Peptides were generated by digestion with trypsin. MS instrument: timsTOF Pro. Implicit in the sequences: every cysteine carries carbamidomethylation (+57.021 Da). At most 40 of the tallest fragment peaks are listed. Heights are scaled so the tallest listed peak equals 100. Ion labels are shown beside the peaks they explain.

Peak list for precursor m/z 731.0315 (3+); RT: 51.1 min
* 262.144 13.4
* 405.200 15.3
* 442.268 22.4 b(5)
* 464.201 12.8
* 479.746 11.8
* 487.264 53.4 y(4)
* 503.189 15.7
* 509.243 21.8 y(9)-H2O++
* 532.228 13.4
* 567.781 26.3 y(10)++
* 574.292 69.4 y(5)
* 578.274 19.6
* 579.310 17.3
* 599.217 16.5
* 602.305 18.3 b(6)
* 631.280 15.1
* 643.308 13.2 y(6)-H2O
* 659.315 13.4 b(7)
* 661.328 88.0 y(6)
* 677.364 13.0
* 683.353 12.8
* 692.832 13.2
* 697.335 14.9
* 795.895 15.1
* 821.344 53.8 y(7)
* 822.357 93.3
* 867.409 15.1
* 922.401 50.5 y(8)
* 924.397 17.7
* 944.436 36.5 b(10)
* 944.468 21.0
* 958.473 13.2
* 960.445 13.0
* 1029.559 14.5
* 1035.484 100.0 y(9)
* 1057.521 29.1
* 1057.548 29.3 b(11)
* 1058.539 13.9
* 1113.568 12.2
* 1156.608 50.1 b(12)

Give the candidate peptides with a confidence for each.
TVAGLCGLGDLVLTCSSPQSR (prob. 0.99)

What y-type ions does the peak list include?
y4, y5, y6, y7, y8, y9 and y10.

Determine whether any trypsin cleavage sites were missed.
None were missed.